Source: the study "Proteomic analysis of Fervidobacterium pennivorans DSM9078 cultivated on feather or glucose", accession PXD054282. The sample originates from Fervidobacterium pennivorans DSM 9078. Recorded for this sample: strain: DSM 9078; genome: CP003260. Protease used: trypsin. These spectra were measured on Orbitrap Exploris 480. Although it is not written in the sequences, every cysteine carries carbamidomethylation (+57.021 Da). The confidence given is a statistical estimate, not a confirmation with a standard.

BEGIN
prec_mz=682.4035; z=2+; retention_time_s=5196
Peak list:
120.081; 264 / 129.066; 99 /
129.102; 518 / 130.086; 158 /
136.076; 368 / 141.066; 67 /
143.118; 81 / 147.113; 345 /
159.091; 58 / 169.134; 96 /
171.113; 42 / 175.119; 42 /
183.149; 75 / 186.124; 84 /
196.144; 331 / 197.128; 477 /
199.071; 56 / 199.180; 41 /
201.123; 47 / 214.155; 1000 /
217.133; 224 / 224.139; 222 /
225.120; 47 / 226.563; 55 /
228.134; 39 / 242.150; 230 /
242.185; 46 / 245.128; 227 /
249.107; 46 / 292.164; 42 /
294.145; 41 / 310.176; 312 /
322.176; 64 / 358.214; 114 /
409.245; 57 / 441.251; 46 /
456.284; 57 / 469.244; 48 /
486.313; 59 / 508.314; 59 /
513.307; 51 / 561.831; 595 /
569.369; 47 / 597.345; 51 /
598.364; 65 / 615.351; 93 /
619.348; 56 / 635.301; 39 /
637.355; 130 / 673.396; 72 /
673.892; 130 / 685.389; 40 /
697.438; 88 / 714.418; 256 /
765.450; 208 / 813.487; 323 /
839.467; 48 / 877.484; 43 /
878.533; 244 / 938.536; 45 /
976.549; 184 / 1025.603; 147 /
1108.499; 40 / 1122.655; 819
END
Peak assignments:
147.113 → y1 +K
310.176 → y2 +Y
409.245 → y3 +V
508.314 → y4 +V
637.355 → y5 +E
765.450 → y6 +K
878.533 → y7 +L
1025.603 → y8 +F
513.307 → y8^2
1122.655 → y9 +P
561.831 → y9^2
242.150 → b2 +QL
129.102 → y1-18
130.086 → y1-17
292.164 → y2-18
619.348 → y5-18
224.139 → b2-18
322.176 → b3-17
469.244 → b4-17
839.467 → b7-17
938.536 → b8-17
214.155 → a2
673.396 → parent-18^2
673.892 → parent-17^2
217.133 → int. PF-28
242.185 → int. LK
245.128 → int. PF
358.214 → int. LPF
456.284 → int. KEVV
615.351 → int. PFLKE
714.418 → int. PFLKEV
120.081 → immonium F
136.076 → immonium Y
Top hit: QLPFLKEVVYK
Match probability: 0.99
Also possible: nothing close
Modifications: none
Theoretical neutral mass: 1362.7911 Da
Matched intensity: 72%
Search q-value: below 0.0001
From protein: ABC-type dipeptide transport system, periplasmic component (Ferpe_1837, H9UEE5)
Protein positions: 243-253
Species: Fervidobacterium pennivorans
Precursor neutral mass: 1362.792 Da
Stretches of unproven order: Q1-L2